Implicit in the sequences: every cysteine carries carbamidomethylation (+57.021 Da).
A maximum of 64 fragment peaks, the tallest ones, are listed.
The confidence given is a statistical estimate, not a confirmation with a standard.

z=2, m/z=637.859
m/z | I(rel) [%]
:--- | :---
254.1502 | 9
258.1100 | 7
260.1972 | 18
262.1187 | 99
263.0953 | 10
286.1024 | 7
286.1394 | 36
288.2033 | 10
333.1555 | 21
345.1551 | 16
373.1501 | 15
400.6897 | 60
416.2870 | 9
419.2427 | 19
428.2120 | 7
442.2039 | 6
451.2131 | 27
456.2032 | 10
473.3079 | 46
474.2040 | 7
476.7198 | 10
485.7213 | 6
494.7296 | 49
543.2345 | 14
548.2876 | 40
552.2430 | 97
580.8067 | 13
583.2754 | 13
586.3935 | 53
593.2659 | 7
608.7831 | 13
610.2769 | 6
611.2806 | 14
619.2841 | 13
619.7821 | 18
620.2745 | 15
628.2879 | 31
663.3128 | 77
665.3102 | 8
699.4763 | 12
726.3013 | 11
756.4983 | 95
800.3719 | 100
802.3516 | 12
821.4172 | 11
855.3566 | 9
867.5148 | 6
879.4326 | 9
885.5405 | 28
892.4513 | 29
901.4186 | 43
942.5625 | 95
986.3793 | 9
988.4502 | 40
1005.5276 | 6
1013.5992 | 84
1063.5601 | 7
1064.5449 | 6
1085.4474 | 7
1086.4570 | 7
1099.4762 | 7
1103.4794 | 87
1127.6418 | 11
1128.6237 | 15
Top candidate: FNAGEGIIGGVLK
Chance of being right: 0.99
Annotation:
  260.1972 y2+
  416.2870 y4+
  473.3079 y5+
  586.3935 y6+
  699.4763 y7+
  756.4983 y8+
  885.5405 y9+
  942.5625 y10+
  1013.5992 y11+
  1127.6418 y12+
  262.1187 b2+
  333.1555 b3+
  373.1501 b4-NH3+
  258.1100 internal-AGE

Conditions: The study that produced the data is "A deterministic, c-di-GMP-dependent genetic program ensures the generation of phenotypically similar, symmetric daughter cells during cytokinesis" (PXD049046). The material is from Myxococcus xanthus. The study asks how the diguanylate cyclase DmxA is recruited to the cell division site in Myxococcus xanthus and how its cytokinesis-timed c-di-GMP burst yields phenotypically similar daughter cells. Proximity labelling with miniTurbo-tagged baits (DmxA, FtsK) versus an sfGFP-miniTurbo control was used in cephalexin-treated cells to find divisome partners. Experimental condition: material: cells; treatment: biotin 100 µM and cephalexin 35 µg/ml; time: 4 h; medium: 1% CTT liquid medium; extract: streptavidin enrichment of biotinylated proteins, on-bead tryptic digest. The protein sample was treated with trypsin for digestion. Which instrument and fragmentation? Orbitrap Exploris 480 and HCD.